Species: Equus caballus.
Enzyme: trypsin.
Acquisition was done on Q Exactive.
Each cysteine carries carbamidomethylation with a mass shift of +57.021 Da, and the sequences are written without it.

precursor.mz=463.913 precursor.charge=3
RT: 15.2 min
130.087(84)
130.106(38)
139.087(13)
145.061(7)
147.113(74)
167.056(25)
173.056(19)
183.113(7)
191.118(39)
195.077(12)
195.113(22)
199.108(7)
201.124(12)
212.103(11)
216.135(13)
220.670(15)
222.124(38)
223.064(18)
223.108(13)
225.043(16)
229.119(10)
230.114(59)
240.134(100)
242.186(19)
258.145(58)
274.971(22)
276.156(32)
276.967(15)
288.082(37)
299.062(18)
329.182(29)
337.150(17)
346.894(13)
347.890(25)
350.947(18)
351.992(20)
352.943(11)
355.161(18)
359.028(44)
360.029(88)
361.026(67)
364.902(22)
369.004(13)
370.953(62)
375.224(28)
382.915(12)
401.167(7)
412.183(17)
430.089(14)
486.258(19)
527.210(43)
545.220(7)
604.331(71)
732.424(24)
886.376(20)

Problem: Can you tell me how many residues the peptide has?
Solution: Its length is 12 residues.

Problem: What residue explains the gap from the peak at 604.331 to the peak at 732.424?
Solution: The gap equals 128.093 and corresponds to lysine (K), which has a residue mass of 128.095.

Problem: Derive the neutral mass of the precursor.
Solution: 1388.717 Da, obtained as 3 × (m/z − 1.00728).

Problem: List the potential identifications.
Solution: EKDGDLKTQVEK
Match probability: 99%
Other candidates: none

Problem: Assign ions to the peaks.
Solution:
130.087: y1-NH3
147.113: y1
240.134: b2-H2O
258.145: b2
276.156: y2
288.082: internal DGD
329.182: internal TQV
355.161: b3-H2O
375.224: y3
401.167: internal DGDL
412.183: b4-H2O
486.258: y4-NH3
527.210: b5-H2O
545.220: b5
604.331: y5
732.424: y6

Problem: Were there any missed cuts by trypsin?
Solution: After K2 and K7; 2 in total.

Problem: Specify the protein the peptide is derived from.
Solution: C-type lectin domain family 3 member A (CLEC3A, F7CAX0), residues 39 to 50.

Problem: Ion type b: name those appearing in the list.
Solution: b2 and b5.

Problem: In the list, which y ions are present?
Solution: y1, y2, y3, y5 and y6.